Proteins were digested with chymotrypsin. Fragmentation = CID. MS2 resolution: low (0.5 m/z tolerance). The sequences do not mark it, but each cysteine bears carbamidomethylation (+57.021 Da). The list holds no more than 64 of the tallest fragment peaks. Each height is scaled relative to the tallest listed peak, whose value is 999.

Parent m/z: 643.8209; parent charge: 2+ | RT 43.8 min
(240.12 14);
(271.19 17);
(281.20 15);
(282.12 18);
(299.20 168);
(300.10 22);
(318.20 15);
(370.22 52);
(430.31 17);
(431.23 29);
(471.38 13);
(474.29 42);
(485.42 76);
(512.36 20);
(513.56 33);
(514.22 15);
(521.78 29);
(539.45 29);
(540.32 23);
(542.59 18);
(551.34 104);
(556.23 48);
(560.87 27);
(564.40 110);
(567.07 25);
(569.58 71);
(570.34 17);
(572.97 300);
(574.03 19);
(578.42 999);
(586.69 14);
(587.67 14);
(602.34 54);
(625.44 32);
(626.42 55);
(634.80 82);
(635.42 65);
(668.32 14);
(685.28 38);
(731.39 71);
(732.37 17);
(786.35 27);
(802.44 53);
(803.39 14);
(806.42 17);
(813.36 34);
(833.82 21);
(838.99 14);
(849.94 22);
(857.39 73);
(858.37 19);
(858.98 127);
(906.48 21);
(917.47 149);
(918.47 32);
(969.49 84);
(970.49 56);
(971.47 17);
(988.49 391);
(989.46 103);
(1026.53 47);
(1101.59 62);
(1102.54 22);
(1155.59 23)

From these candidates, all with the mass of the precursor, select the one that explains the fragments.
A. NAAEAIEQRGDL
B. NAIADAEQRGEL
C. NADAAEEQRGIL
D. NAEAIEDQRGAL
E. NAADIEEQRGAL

Answer: B, NAIADAEQRGEL. Matched b and y ions per candidate: 6 for A, 21 for B, 6 for C, 7 for D and 9 for E.

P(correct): 0.99
Fragment matches:
m/z 578.42: b11++
m/z 988.49: y9
m/z 299.20: b3
m/z 917.47: y8
m/z 551.34: y10++
m/z 989.46: y9 M+1
m/z 969.49: b9
m/z 634.80: precursor-H2O++
m/z 731.39: y6
m/z 1101.59: y10
m/z 602.34: y5
m/z 802.44: y7
m/z 370.22: b4
m/z 556.23: b6
m/z 1026.53: b10
m/z 474.29: y4
m/z 685.28: b7
m/z 813.36: b8
m/z 918.47: y8 M+1
m/z 1102.54: y10 M+1
m/z 732.37: y6 M+1
m/z 281.20: b3-H2O
m/z 318.20: y3
m/z 803.39: y7 M+1